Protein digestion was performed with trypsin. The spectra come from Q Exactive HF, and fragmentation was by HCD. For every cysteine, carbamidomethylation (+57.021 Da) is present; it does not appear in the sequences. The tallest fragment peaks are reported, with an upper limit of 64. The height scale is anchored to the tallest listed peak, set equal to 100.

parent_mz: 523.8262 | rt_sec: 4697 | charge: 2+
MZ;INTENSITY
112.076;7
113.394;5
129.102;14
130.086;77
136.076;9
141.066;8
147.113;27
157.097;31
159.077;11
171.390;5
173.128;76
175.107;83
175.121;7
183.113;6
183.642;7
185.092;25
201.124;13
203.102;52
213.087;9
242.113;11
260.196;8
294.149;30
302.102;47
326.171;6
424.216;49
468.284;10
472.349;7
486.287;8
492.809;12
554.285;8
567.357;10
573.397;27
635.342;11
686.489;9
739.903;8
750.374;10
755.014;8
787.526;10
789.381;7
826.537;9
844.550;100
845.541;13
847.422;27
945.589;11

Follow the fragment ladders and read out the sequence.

The uncharged mass of the precursor at m/z 523.8262 (2+) is 1045.638 Da.

For the y series, read from the C-terminus and start from water plus a proton (19.018):
y1 147.113: +128.095 = K
y2 260.196: +113.083 = L/I
y4 472.349: +212.153 = tentatively L/I + V, order unknown
y5 573.397: +101.048 = T
y7 787.526: +214.129 = tentatively L/I + T, order unknown
y8 844.550: +57.024 = G
y9 945.589: +101.039 = T
How far from the last y ion to MH+? 101.06 = T

So far the sequence reads TTG[gap 214.129]T[gap 212.153]LK, with masses in place of the unread parts. Read L as L or I.

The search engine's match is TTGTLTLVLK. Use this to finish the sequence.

The gap of 214.129 is TL, calculated 214.132.
The gap of 212.153 is LV, calculated 212.152.
Peptide mass: 1045.638 Da (calculated).

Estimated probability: 99%
Matched peaks:
| m/z | ion |
|---|---|
| 129.102 | y1-H2O |
| 130.086 | y1-NH3 |
| 141.066 | internal TG-H2O |
| 147.113 | y1 |
| 159.077 | internal TG |
| 175.107 | a2 |
| 185.092 | b2-H2O |
| 203.102 | b2 |
| 242.113 | b3-H2O |
| 260.196 | y2 |
| 472.349 | y4 |
| 573.397 | y5 |
| 787.526 | y7 |
| 826.537 | y8-H2O |
| 844.550 | y8 |
| 945.589 | y9 |